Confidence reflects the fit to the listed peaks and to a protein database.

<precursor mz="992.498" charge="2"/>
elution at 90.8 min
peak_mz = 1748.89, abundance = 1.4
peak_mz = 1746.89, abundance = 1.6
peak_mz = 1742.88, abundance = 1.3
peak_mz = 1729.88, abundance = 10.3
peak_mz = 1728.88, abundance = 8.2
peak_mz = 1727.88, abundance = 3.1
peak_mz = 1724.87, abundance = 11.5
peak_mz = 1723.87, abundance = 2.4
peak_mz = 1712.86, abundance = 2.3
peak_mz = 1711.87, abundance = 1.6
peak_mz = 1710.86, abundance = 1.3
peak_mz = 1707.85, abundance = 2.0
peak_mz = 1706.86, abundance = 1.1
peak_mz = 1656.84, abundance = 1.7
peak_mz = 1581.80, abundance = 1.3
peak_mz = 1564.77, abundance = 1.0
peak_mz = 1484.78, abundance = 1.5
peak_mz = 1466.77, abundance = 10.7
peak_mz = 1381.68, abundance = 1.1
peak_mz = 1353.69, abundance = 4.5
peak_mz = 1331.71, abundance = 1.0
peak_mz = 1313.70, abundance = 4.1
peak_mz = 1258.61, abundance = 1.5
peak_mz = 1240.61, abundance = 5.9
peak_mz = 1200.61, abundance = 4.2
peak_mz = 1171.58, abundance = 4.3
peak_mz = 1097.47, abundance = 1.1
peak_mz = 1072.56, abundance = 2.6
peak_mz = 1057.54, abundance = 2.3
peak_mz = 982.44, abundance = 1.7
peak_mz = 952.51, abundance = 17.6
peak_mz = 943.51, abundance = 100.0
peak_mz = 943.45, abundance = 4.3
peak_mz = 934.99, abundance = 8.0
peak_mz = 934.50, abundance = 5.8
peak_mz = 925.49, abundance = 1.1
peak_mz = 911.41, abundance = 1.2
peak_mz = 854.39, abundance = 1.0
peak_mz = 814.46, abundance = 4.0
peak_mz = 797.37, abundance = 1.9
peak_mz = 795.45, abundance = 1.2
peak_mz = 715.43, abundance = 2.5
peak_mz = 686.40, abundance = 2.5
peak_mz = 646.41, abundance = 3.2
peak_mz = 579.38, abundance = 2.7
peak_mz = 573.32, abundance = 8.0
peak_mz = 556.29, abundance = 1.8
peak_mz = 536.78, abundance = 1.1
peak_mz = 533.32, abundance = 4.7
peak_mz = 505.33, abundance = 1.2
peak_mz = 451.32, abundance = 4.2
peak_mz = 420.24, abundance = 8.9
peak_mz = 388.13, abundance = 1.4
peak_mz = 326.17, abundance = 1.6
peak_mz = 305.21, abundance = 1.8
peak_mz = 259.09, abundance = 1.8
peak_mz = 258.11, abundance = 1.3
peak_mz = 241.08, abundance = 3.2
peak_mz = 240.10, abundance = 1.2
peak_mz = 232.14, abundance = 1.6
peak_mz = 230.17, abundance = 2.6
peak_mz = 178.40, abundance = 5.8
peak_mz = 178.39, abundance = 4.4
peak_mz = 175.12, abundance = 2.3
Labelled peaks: y1 at 175.12; y2 at 232.14; y5 at 573.32; y6 at 686.40; y7 at 814.46; y8 at 943.51; y9 at 1057.54; y10 at 1171.58; b1 at 420.24; b2 at 533.32; b3 at 646.41; y5-NH3 at 556.29; y8-H2O at 925.49; y11-H3PO4 at 1240.61; y12-H3PO4 at 1353.69; y13-H3PO4 at 1466.77; b4-H3PO4 at 715.43; b7-H3PO4 at 1072.56; b8-H3PO4 at 1200.61; b9-H3PO4 at 1313.70; a2 at 505.33; int EQ-H2O at 240.10; int EQ at 258.11; tag ion at 305.21
Assignment: (+304.21)-DLIS(+79.97)NNEQLPMLGR
P(correct): 0.99
PTMs: a TMTpro tag on the N-terminus and phosphorylation on S4
Chemical formula: C75[13C]7H140N21[15N]2O29PS
Cleavages seen: 11 of 13
Residues the ladder does not order: P10-L12

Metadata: The material is from Homo sapiens. Experimental condition: extract: phosphopeptide enrichment (Fe-NTA). The digest was prepared with trypsin. The spectra come from Orbitrap Fusion Lumos, and fragmentation was by HCD.